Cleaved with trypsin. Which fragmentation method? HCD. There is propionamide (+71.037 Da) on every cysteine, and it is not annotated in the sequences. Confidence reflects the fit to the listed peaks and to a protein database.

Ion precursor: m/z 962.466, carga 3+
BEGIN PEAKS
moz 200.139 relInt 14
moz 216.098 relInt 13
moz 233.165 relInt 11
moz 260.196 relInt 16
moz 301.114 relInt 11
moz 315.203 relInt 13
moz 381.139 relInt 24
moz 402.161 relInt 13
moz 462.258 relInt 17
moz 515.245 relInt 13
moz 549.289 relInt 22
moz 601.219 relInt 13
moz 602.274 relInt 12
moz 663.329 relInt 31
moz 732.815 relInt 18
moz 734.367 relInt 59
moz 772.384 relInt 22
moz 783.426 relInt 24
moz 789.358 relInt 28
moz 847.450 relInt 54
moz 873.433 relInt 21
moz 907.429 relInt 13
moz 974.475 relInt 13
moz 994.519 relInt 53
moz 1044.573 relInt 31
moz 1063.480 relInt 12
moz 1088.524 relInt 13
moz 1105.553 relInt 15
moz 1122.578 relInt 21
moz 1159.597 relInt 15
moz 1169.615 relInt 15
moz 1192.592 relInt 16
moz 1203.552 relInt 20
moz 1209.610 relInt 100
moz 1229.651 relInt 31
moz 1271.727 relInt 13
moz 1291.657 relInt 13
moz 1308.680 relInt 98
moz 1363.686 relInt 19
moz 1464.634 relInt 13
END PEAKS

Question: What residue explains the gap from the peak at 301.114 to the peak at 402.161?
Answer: Delta = 101.047; match: threonine (T) (residue mass 101.048).

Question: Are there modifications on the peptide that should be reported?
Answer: Yes, it carries oxidation on M12.

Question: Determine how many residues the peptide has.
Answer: 26 residues in total.

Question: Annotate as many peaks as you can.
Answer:
216.098  int. TN
260.196  y_2
301.114  b_3
402.161  b_4
462.258  y_4
515.245  b_5
549.289  y_5
602.274  b_11++
663.329  y_6
732.815  b_13++
734.367  y_7
772.384  b_7
789.358  b_14++
847.450  y_8
873.433  b_8
974.475  b_9
994.519  y_9
1088.524  b_10
1105.553  y_10-NH3
1122.578  y_10
1192.592  y_11-NH3
1203.552  b_11
1209.610  y_11
1291.657  y_12-NH3
1308.680  y_12
1464.634  b_13

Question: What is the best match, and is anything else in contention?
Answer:
1) ANDTLKETTNDM[Oxidation]NIVSQFLANSSDLK	99%

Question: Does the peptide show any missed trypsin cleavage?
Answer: 1, after K6.

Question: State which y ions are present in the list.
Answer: y2, y4, y5, y6, y7, y8, y9, y10, y11 and y12.

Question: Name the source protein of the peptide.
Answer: ATP synthase CF1 delta subunit (atpD, G9FIC3, Phaeocystis antarctica), residues 22 to 47 (shared; other genes: 1).